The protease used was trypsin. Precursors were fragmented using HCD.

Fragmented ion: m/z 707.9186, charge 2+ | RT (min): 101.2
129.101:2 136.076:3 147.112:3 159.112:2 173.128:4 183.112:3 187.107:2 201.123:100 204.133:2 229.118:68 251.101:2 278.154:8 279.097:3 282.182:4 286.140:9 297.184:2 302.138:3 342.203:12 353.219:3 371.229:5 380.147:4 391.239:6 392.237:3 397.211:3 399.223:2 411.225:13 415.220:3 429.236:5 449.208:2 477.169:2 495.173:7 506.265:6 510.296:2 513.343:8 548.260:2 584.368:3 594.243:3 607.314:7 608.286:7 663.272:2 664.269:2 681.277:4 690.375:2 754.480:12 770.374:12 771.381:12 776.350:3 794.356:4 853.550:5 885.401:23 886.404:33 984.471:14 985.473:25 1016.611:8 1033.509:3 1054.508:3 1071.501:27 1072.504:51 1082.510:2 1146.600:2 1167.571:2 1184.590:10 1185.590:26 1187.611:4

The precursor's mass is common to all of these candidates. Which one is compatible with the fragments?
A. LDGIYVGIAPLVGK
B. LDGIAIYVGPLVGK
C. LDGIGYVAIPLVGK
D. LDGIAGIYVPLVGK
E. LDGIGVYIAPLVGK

Final answer: A, LDGIYVGIAPLVGK. Matched fragment ions of the b and y series: 10 for A, 7 for B, 7 for C, 7 for D and 8 for E.

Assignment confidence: 0.99
Interpreted peaks: 129.101 y1-H2O, 136.076 imm(Y), 147.112 y1, 187.107 y2-NH3, 201.123 a2, 204.133 y2, 229.118 b2, 282.182 int IAP, 286.140 b3, 371.229 a4, 399.223 b4, 513.343 y5, 584.368 y6, 754.480 y8, 853.550 y9, 1016.611 y10
Likely interfering peptide: DILSVDYTDIMK (2+), giving 278.154 y2, 342.203 b3, 391.239 y3, 429.236 b4, 506.265 y4, 607.314 y5, 770.374 y6, 885.401 y7, 984.471 y8, 1071.501 y9, 1184.590 y10